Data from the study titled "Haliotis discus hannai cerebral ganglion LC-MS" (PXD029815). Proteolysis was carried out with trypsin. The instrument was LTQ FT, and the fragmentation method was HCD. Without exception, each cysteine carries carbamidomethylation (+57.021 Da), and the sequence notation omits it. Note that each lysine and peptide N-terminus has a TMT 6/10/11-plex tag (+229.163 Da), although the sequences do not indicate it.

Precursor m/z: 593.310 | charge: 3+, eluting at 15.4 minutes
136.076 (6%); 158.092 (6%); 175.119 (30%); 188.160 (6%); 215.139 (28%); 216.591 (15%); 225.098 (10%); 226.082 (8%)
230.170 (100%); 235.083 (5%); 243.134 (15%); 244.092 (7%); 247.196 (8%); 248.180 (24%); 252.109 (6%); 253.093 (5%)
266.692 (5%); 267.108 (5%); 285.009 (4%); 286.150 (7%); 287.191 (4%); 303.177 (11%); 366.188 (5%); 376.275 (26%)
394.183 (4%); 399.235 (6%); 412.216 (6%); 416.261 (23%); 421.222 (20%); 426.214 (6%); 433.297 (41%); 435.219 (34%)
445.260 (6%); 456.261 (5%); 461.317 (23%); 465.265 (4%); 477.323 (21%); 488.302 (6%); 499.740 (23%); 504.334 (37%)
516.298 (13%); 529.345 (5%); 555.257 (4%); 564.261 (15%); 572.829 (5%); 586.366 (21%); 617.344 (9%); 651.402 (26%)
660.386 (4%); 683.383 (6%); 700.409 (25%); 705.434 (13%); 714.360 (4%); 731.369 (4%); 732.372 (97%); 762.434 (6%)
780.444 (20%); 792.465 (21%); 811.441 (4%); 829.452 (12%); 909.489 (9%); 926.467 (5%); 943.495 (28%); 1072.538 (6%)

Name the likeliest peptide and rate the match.
GTGATDHEEFAGK [99%]

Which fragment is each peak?
230.170 whole tag; 287.191 b1+; 376.275 y1+; 426.214 b7-H2O++; 433.297 y2+; 435.219 b7++; 445.260 b3+; 488.302 a4+; 499.740 b8++; 504.334 y3+; 516.298 b4+; 555.257 b9-H2O++; 564.261 b9++; 617.344 b5+; 651.402 y4+; 714.360 b6-H2O+; 732.372 b6+; 762.434 y5-H2O+; 780.444 y5+; 909.489 y6+

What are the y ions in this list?
y1, y2, y3, y4, y5 and y6.

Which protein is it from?
Hemocyanin type 1 (A0A7R6RYX0), residues 3244 to 3256.

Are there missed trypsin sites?
Count: 0.